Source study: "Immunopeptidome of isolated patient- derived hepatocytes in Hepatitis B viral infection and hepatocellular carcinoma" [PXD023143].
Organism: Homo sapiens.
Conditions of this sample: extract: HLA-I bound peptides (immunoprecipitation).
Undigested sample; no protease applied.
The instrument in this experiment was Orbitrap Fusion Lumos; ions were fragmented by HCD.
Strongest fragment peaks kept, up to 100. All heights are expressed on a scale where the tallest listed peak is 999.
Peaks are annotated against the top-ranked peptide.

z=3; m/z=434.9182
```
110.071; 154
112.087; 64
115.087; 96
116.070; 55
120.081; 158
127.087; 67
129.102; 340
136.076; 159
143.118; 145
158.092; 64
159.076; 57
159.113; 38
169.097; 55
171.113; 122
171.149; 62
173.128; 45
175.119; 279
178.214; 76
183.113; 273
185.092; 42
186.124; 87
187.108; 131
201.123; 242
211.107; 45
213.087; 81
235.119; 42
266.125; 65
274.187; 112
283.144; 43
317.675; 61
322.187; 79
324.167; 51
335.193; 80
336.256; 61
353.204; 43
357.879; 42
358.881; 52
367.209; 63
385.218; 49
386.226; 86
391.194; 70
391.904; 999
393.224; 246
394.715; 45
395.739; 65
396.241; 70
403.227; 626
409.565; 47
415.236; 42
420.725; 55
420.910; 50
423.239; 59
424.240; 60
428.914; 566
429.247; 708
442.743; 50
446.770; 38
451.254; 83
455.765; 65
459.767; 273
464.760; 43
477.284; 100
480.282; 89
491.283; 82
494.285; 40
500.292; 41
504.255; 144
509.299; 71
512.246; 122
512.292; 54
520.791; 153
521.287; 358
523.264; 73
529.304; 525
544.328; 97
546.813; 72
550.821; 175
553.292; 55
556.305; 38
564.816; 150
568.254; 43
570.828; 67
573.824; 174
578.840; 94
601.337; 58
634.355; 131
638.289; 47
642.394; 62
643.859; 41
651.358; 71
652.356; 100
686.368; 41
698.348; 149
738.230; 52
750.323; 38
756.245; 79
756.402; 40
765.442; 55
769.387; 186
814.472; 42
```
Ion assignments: y1 +R (175.119) | y2 +F (322.187) | y3 +A (393.224) | y4 +Q (521.287) | y6^2 +RL (395.739) | y7^2 +Q (459.767) | y8^3 +R (358.881) | y9^3 +V (391.904) | b3 +EVR (385.218) | b5^2 +QR (335.193) | b7^2 +LQ (455.765) | b8^2 +A (491.283) | b9^2 +F (564.816) | y1-NH3 (158.092) | y4-NH3 (504.255) | y7-NH3^2 (451.254) | y8-NH3^2 (529.304) | y9-NH3^2 (578.840) | b2-H2O (211.107) | b3-H2O (367.209) | b5-NH3 (652.356) | b6-NH3 (765.442) | b9-NH3^2 (556.305) | a2 (201.123) | prec-H2O^3 (428.914) | prec-NH3^3 (429.247) | imm. R-NH3 (112.087) | imm. F (120.081)
Peptide: EVRQRLQAFR
Reliability: 99%
Chemical formula: C56H95N21O15
Bonds covered: 9 of 9
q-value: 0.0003
Species: Homo sapiens